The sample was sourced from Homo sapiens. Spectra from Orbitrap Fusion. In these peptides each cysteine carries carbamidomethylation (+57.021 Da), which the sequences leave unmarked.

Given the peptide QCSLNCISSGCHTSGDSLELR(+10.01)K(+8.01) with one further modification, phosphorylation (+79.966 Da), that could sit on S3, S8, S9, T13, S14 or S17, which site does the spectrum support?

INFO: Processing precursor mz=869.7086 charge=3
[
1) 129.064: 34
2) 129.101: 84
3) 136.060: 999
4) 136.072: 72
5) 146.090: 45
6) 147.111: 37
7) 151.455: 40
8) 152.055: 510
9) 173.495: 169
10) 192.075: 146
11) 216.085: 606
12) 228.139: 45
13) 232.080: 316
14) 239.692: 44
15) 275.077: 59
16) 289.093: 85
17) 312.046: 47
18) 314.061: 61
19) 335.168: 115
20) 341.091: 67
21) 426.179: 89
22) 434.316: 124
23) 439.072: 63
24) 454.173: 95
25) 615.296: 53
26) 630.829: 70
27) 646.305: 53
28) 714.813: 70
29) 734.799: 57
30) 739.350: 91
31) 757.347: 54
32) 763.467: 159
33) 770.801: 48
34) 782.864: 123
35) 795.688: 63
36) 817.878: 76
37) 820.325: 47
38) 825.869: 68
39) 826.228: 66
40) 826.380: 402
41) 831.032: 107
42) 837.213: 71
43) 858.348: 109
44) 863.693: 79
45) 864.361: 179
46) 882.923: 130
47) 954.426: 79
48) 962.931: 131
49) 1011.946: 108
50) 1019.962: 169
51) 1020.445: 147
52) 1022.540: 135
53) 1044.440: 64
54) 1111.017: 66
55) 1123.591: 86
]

The modification is placed on S3, which gives QCS(+79.97)LNCISSGCHTSGDSLELR(+10.01)K(+8.01). The ions y15^2 at 826.380, y17^2 at 962.931 and y18^2 at 1019.962 fit S3 and not S8. On the basis of y15^2 at 826.380, y17^2 at 962.931 and y18^2 at 1019.962, the site that fits is S3, not S9. S3, not T13, is consistent with y15^2 at 826.380, y17^2 at 962.931 and y18^2 at 1019.962.

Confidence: 99%
Ions assigned: 289.093: b2; 434.316: y3; 630.829: y11^2; 739.350: y13^2; 763.467: y6; 782.864: y14^2; 817.878: y15-NH3^2; 826.228: b6-NH3; 826.380: y15^2; 858.348: b7-H3PO4; 863.693: prec-H2O^3; 882.923: y16^2; 954.426: y17-NH3^2; 962.931: y17^2; 1019.962: y18^2; 1022.540: y9; 1111.017: y20-H3PO4^2; 1123.591: y10